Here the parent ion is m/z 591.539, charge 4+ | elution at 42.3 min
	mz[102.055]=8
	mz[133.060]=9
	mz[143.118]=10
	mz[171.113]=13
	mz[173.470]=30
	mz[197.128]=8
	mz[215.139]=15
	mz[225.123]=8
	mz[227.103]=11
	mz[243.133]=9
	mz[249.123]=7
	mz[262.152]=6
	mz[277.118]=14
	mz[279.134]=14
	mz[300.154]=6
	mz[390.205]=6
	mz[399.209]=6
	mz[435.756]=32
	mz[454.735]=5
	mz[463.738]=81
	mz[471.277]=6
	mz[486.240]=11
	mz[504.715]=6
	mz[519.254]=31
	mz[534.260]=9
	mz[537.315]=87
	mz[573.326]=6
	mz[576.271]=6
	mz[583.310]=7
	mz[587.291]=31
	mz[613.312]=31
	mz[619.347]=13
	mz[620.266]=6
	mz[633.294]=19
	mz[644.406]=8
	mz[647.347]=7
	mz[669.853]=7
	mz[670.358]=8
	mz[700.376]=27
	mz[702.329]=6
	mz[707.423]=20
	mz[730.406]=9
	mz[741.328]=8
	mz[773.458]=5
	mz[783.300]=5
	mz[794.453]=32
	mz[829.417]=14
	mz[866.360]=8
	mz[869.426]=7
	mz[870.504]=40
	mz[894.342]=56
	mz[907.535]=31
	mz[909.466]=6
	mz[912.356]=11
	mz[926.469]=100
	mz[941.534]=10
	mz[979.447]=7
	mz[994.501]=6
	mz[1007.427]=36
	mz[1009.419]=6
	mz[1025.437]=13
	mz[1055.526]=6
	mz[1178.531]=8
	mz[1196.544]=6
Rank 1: EIEEHC[Carbamidomethyl]NLLGLEPELTSHSR
How sure: 0.99
Next best: -
Mods: carbamidomethylation on C6
Chemical formula: C99H159N29O36S
Theoretical neutral mass: 2362.1223 Da
Explained intensity: 54%
Cleavages seen: 13 of 19
Taxon: Schizosaccharomyces japonicus
Measured neutral mass: 2362.127 Da
Fragment matches: 102.06 (a1) | 143.12 (LG-CO internal) | 171.11 (LG internal) | 215.14 (a2) | 225.12 (b2-H2O) | 227.10 (EP internal) | 243.13 (b2) | 262.15 (y2) | 300.15 (GLE internal) | 390.21 (y10 3+) | 399.21 (y3) | 454.74 (y8-H2O 2+) | 463.74 (y8 2+) | 486.24 (y4) | 504.72 (b8-NH3 2+) | 519.25 (y9-H2O 2+) | 587.29 (y5) | 613.31 (y11 2+) | 620.27 (b5-H2O) | 669.85 (y12 2+) | 670.36 (y12 2+ 13C) | 700.38 (y6) | 829.42 (y7) | 894.34 (b7-H2O) | 912.36 (b7) | 926.47 (y8) | 1007.43 (b8-H2O) | 1025.44 (b8) | 1055.53 (y9) | 1178.53 (b10-NH3)

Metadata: The analysed material came from Schizosaccharomyces japonicus. Sample conditions: material: vegetative cells; genotype: Pab2-TurboID fusion; treatment: bait: Pab2-TurboID proximity labeling; extract: streptavidin enrichment of biotinylated proteins. Proteins were digested with trypsin. Fragmentation: HCD; instrument: Orbitrap Fusion.